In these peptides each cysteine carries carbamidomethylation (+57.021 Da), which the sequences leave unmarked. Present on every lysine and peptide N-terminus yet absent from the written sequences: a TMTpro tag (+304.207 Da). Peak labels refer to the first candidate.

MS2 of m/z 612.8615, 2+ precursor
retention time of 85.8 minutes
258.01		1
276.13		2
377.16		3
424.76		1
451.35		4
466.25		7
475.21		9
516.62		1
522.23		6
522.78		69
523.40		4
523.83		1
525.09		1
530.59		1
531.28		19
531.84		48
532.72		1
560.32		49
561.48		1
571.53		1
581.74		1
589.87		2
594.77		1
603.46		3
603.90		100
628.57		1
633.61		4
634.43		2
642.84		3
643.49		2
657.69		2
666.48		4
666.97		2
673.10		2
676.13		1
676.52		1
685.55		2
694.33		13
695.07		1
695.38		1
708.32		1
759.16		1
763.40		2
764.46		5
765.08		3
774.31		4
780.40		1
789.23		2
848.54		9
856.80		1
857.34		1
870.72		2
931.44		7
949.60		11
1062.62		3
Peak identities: [(377.16, "y4"), (694.33, "y7"), (531.28, "b2"), (848.54, "b5"), (949.60, "b6"), (1062.62, "b7"), (522.23, "y5-H2O"), (931.44, "b6-H2O"), (603.90, "precursor-H2O^2")]
Match: LLPGYTIGS
Confidence in the match: confident
Other possibilities: none
Modified residues: only the fixed ones
Chemical formula: C51[13C]7H94N10[15N]2O16
Mass error: -0.1 ppm
Bond coverage: 4 of 8
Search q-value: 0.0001
Source protein: Maltose/maltodextrin ABC transporter, substrate binding periplasmic protein MalE (KY5_2223, A0A291Q685)
Protein positions: 423-431
Organism: Streptomyces formicae
Measured neutral mass: 1223.708 Da

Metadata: The sample is from Streptomyces formicae. Experimental condition: material: whole-cell biomass; medium: SFM agar; time: 5 days growth. For digestion, trypsin was used. Acquisition: CID on Orbitrap Eclipse. Fragment masses are of low resolution, good to about 0.5 m/z.